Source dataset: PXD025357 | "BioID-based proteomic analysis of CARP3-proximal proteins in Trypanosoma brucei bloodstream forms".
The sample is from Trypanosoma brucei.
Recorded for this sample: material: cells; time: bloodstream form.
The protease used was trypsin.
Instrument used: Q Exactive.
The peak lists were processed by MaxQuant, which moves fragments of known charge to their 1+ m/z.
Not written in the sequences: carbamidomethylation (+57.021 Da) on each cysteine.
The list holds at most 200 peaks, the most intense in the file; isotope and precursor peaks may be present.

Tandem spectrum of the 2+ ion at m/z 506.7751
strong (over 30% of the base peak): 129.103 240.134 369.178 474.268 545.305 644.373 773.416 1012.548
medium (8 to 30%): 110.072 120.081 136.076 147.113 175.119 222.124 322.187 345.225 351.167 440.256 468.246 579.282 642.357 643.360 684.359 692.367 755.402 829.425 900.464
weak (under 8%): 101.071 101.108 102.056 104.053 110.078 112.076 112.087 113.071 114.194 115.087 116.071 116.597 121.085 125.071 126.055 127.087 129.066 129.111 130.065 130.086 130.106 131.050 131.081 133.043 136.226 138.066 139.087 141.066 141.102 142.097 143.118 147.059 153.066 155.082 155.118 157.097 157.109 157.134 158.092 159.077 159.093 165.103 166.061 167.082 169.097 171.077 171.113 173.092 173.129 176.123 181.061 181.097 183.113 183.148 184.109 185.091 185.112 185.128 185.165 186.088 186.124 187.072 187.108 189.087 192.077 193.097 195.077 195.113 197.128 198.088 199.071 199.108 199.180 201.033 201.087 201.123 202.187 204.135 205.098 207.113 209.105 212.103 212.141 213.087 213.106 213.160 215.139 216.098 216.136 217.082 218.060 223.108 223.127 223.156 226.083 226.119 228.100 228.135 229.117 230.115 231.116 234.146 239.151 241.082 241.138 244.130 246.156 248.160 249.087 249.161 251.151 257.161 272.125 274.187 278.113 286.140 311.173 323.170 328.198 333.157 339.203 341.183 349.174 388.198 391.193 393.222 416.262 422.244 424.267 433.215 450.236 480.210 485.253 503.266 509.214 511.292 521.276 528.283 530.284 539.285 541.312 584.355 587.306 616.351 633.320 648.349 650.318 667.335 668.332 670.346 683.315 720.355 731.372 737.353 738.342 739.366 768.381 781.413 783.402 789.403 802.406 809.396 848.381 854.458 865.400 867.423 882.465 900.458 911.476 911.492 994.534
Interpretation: (pyro)-QKEVAEAVR
Certainty: 99%
Formula: C43H73N13O15 | Monoisotopic mass: 1011.5349 Da | Error: +0.7 ppm | Matched intensity: 54% | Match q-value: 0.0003 | From protein: Heat shock protein, putative (Tb10.389.0880, Q388X2) | Position in protein: 754-762 | Species: Trypanosoma brucei | Precursor neutral mass: 1011.536 Da | Stretches of unproven order: Q1-K2
Labelled peaks:
m/z 545.305: y5
m/z 644.373: y6
m/z 773.416: y7
m/z 240.134: b2
m/z 1012.548: precursor
m/z 369.178: b3
m/z 474.268: y4
m/z 351.167: b3-H2O
m/z 175.119: y1
m/z 345.225: y3
m/z 468.246: b4
m/z 222.124: b2-H2O
m/z 755.402: y7-H2O
m/z 102.056: imm(E)
m/z 101.071: imm(Q)
m/z 274.187: y2
m/z 201.123: int. EV-CO
m/z 241.138: b2 isotope
m/z 511.292: a5
m/z 257.161: y2-NH3
m/z 450.236: b4-H2O
m/z 223.108: b2-NH3
m/z 158.092: y1-NH3
m/z 539.285: b5
m/z 201.087: int. AE
m/z 739.366: b7
m/z 171.113: int. VA
m/z 328.198: y3-NH3
m/z 272.125: int. AEA
m/z 341.183: a3
m/z 668.332: b6
m/z 112.087: imm(R-NH3)
m/z 528.283: y5-NH3
m/z 521.276: b5-H2O
m/z 650.318: b6-H2O
m/z 223.127: b2-H2O isotope
m/z 176.123: y1 isotope
m/z 143.118: int. VA-CO
m/z 157.109: y1-H2O
m/z 212.141: a2
m/z 229.117: int. EV
m/z 101.108: imm(K)
m/z 173.092: int. AE-CO